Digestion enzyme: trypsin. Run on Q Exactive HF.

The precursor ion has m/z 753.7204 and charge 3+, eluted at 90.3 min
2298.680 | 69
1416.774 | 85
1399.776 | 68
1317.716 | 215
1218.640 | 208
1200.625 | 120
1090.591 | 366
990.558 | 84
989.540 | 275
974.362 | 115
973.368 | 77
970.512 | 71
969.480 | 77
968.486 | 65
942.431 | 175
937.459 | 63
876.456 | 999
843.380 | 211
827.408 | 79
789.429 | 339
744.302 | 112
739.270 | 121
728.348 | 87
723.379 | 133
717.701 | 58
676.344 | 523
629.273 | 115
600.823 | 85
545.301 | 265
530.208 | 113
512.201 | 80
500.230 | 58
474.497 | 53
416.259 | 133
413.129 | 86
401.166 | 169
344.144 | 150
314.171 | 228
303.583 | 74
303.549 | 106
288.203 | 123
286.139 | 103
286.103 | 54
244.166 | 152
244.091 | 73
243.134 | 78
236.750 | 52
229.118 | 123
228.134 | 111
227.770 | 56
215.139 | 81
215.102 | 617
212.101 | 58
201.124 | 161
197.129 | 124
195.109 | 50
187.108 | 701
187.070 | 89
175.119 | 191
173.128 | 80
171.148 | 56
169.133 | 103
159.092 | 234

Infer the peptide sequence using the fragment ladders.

The precursor at m/z 753.7204, charge 3+, has a neutral mass of 2258.139 Da.

From a start of water plus a proton (19.018), the y ions read from the C-terminal end:
y1 175.119: +156.101 = R
y2 288.203: +113.084 = L/I
y3 416.259: +128.056 = Q
y4 545.301: +129.042 = E
y5 676.344: +131.043 = M
y6 789.429: +113.085 = L/I
y7 876.456: +87.027 = S
y8 989.540: +113.084 = L/I
y9 1090.591: +101.051 = T
y10 1218.640: +128.049 = Q
y11 1317.716: +99.076 = V
y12 1416.774: +99.058 = V
Last y ion to whole peptide (MH+): 842.37 = unidentified residues

The b ions, taken from the N-terminus, build up from a proton (1.007):
b2 215.102: +214.095 = a gap that could be D + V
b3 314.171: +99.069 = V
b 744.302: +430.131 = unidentified residues
b 843.380: +99.078 = V
b 942.431: +99.051 = V

Putting the steps together: [214.095 Da]V[430.131 Da]VVVQTLSLMEQLR. This is not a full sequence. L stands for leucine or isoleucine, which have the same mass.

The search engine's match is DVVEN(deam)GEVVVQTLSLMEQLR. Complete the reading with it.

214.095 = DV (calculated 214.095)
430.131 = EN(deam)GE (calculated 430.134)
Peptide mass: 2258.146 Da (calculated).

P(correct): 95%
Matched peaks:
| m/z | ion |
|---|---|
| 173.128 | LS-CO internal |
| 175.119 | y1 |
| 187.070 | GE internal |
| 187.108 | a2 |
| 197.129 | TL-H2O internal |
| 201.124 | LS internal |
| 215.102 | b2 |
| 215.139 | TL internal |
| 228.134 | VQ internal |
| 229.118 | VE internal |
| 286.139 | GEV internal |
| 288.203 | y2 |
| 314.171 | b3 |
| 344.144 | VEN(deam) internal |
| 401.166 | VEN(deam)G internal |
| 416.259 | y3 |
| 545.301 | y4 |
| 600.823 | y10-H2O^2 |
| 676.344 | y5 |
| 744.302 | b7 |
| 789.429 | y6 |
| 843.380 | b8 |
| 876.456 | y7 |
| 942.431 | b9 |
| 989.540 | y8 |
| 1090.591 | y9 |
| 1200.625 | y10-H2O |
| 1218.640 | y10 |
| 1317.716 | y11 |
| 1399.776 | y12-NH3 |
| 1416.774 | y12 |